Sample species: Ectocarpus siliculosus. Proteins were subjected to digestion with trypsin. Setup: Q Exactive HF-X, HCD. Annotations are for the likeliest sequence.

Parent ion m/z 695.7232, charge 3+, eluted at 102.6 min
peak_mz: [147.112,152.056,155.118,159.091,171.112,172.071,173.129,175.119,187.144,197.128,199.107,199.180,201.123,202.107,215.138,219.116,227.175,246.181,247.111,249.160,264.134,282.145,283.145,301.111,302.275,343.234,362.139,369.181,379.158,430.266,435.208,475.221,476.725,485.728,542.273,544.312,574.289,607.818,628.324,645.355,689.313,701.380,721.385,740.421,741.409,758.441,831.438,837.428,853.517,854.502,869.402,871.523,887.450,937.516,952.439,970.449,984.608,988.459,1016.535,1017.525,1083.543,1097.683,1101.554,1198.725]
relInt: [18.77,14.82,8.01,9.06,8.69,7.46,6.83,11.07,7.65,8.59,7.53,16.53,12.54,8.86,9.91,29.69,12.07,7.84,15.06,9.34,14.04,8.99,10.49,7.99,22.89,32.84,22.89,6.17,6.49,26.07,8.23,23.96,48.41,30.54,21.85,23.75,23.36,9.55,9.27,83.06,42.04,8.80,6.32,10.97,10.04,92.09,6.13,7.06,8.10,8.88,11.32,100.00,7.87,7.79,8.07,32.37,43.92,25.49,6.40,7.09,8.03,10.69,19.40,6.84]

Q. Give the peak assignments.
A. {"147.112": "y1", "246.181": "y2", "343.234": "y3", "430.266": "y4", "544.312": "y5", "645.355": "y6", "758.441": "y7", "871.523": "y8", "984.608": "y9", "1097.683": "y10", "1198.725": "y11", "247.111": "b2", "362.139": "b3", "475.221": "b4", "574.289": "b5", "689.313": "b6", "988.459": "b9", "1101.554": "b10", "628.324": "y6-17", "740.421": "y7-18", "741.409": "y7-17", "853.517": "y8-18", "854.502": "y8-17", "869.402": "b8-18", "970.449": "b9-18", "1083.543": "b10-18", "219.116": "a2", "171.112": "internal PT-28", "187.144": "internal TL-28", "197.128": "internal PV", "199.107": "internal PT", "199.180": "internal LI-28", "215.138": "internal TL", "227.175": "internal LI"}

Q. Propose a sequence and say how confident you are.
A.
- M[Oxidation]VDLVDPTTLILLTNSPVK [99%]

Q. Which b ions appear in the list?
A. b2, b3, b4, b5, b6, b9 and b10.